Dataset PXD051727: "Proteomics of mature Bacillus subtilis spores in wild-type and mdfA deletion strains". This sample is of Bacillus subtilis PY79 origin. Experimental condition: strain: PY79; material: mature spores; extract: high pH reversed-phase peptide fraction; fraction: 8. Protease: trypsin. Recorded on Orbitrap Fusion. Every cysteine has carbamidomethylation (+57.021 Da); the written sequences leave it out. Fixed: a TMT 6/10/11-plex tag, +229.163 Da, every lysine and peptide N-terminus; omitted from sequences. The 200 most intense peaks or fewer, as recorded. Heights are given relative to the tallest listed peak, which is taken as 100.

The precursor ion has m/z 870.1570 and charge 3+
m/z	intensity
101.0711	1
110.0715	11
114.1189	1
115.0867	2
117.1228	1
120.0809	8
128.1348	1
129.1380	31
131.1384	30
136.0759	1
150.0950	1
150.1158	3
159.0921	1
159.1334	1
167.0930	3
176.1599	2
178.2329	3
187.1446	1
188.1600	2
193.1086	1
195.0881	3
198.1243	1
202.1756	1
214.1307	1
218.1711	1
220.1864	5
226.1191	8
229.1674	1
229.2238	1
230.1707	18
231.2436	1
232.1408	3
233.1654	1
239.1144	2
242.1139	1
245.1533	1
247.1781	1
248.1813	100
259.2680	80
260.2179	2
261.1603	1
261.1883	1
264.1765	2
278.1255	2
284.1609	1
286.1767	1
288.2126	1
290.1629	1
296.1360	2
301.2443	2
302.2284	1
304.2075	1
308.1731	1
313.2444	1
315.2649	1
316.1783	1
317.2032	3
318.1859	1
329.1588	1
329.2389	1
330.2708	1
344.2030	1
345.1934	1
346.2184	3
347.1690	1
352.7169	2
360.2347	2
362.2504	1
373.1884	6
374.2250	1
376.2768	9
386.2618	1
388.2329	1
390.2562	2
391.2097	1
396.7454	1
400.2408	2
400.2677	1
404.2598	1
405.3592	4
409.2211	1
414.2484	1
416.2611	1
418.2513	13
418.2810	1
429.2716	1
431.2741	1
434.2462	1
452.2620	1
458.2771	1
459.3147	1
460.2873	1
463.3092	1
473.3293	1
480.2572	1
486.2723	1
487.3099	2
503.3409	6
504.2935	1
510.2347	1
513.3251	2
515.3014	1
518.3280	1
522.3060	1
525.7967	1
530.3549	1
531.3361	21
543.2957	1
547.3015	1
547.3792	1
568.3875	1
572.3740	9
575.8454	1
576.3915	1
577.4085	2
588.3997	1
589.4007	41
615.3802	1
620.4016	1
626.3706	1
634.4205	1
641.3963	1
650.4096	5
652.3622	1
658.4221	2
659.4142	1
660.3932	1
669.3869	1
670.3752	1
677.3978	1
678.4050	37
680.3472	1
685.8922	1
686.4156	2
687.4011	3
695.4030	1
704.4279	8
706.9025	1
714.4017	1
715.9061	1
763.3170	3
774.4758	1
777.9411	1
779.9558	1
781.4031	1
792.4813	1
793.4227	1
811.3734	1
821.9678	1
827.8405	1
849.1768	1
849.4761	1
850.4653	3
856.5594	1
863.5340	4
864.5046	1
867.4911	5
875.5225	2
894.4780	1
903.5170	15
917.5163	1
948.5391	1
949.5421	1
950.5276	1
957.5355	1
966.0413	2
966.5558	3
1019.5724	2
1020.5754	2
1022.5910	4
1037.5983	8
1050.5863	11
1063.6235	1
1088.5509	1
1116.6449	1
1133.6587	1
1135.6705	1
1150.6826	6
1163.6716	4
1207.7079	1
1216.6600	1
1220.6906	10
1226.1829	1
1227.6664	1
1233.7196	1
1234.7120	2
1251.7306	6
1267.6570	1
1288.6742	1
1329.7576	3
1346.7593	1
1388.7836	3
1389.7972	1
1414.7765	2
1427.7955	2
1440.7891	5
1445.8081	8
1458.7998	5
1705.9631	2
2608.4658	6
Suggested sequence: STIFPQFIGHTIAVYDGRK 0.99
PTMs: only the fixed ones; Molecular formula: C116[13C]8H192N28[15N]2O31; Theoretical neutral mass: 2607.4579 Da; Precursor error: -3.3 ppm; Matched intensity: 57%; Bond coverage: 17 of 18; Residues whose order the peaks leave open: G17-R18
Fragment matches:
| m/z | ion |
|---|---|
| 589.4007 | y3 |
| 678.4050 | b4 |
| 129.1380 | reporter ion |
| 131.1384 | reporter ion |
| 531.3361 | b3 |
| 230.1707 | intact tag |
| 903.5170 | b6 |
| 418.2513 | b2 |
| 110.0715 | Imm-H |
| 1050.5863 | b7 |
| 1220.6906 | b9 |
| 572.3740 | y3-NH3 |
| 376.2768 | y1 |
| 704.4279 | y4 |
| 1037.5983 | y7 |
| 226.1191 | int PQ |
| 1445.8081 | y11 |
| 120.0809 | Imm-F |
| 503.3409 | a3 |
| 2608.4658 | parent |
| 1251.7306 | y9 |
| 1150.6826 | y8 |
| 373.1884 | int FPQ |
| 650.4096 | a4 |
| 1440.7891 | b11-H2O |
| 867.4911 | y5 |
| 1458.7998 | b11 |
| 1163.6716 | b8 |
| 1022.5910 | a7 |
| 966.5558 | y6 |
| 687.4011 | y4-NH3 |
| 317.2032 | b1 |
| 167.0930 | int GH-CO |
| 1388.7836 | y10 |
| 195.0881 | int GH |
| 850.4653 | y5-NH3 |
| 352.7169 | y4++ |
| 390.2562 | a2 |
| 875.5225 | a6 |
| 513.3251 | b3-H2O |
| 239.1144 | int HT |
| 966.0413 | y15++ |
| 400.2408 | b2-H2O |
| 1427.7955 | y11-H2O |
| 1234.7120 | y9-NH3 |
| 1705.9631 | y13 |
| 278.1255 | int GHT-H2O |
| 686.4156 | y4-H2O |
| 296.1360 | int GHT |
| 136.0759 | Imm-Y |
| 1133.6587 | y8-NH3 |
| 779.9558 | y12++ |
| 1233.7196 | y9-H2O |
| 486.2723 | int IFPQ |
| 670.3752 | b10-H2O++ |
| 1389.7972 | y10 iso1 |
| 233.1654 | int IF-CO |
| 849.4761 | y5-H2O |
| 1135.6705 | a8 |
| 575.8454 | y8++ |
| 685.8922 | y10-H2O++ |
| 660.3932 | b4-H2O |
| 308.1731 | int IGH |
| 409.2211 | int IGHT |
| 714.4017 | y11-H2O++ |
| 214.1307 | int GR |
| 101.0711 | Imm-Q |
| 957.5355 | y15-NH3++ |
| 128.1348 | reporter ion |
| 198.1243 | int PQ-CO |
| 261.1603 | int IF |
| 821.9678 | b13++ |
| 543.2957 | int PQFIG |
| 917.5163 | y14++ |
| 329.1588 | int DGR |
| 434.2462 | y5++ |
| 286.1767 | int TIA |
| 626.3706 | y9++ |
| 344.2030 | y4-NH3++ |
Probable second peptide in the scan: VM[Oxidation]LGM[Oxidation]LKPWEGTVTISK/3 at m/z 870.50, with y2 463.3092, y3 576.3915, b5 793.4227, y8 1063.6235, y10 1346.7593